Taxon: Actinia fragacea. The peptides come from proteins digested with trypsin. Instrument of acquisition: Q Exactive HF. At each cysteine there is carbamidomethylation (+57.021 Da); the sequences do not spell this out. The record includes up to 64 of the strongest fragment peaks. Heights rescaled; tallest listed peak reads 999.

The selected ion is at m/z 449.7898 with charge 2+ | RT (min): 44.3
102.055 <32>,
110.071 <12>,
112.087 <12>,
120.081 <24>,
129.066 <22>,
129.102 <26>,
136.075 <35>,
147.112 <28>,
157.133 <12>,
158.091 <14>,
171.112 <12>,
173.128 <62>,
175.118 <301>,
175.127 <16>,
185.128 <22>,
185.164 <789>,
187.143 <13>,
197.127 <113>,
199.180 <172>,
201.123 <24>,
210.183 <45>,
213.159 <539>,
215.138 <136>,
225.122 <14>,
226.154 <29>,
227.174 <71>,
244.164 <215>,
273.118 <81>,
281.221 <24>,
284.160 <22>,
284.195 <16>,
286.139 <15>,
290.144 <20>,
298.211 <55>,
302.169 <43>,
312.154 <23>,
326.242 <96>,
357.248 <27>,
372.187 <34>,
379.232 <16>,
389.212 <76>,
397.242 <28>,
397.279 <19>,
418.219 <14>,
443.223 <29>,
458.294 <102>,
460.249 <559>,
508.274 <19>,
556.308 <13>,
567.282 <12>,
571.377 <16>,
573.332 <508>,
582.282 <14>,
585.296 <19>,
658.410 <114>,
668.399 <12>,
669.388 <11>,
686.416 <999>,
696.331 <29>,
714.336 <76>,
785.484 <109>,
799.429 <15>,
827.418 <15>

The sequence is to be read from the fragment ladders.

Precursor (2+) at m/z 449.7898: neutral mass 897.565 Da.

Start at 19.018 (water plus a proton) and follow the y series from the C-terminus:
y1 175.118: +156.100 = R
y2 290.144: +115.026 = D
y3 389.212: +99.068 = V
y4 460.249: +71.037 = A
y5 573.332: +113.083 = L/I
y6 686.416: +113.084 = L/I
y7 785.484: +99.068 = V
What is left from the last y ion to MH+: 113.09 = L/I

b series (read from the N-terminus; start 1.007, a proton):
b2 213.159: +212.152 = a gap that may be L/I + V (this step gives no order)
b3 326.242: +113.083 = L/I

Peptide matched to the spectrum: LVLIAVDR, computed mass 897.565 Da. The mass differences alone cannot distinguish L from I.

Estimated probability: 0.99
Matched peaks:
R-NH3 immonium 112.087
int. IA-CO 157.133
y1-NH3 158.091
int. AV 171.112
y1 175.118
int. IA 185.128
a2 185.164
int. LI-CO 199.180
b2 213.159
int. LI 227.174
y2-NH3 273.118
int. IAV 284.195
int. AVD 286.139
y2 290.144
int. LIA 298.211
b3 326.242
y3-NH3 372.187
y3 389.212
int. VLIA 397.279
y4-NH3 443.223
y4 460.249
y5-NH3 556.308
y5 573.332
y6-H2O 668.399
y6-NH3 669.388
y6 686.416
y7 785.484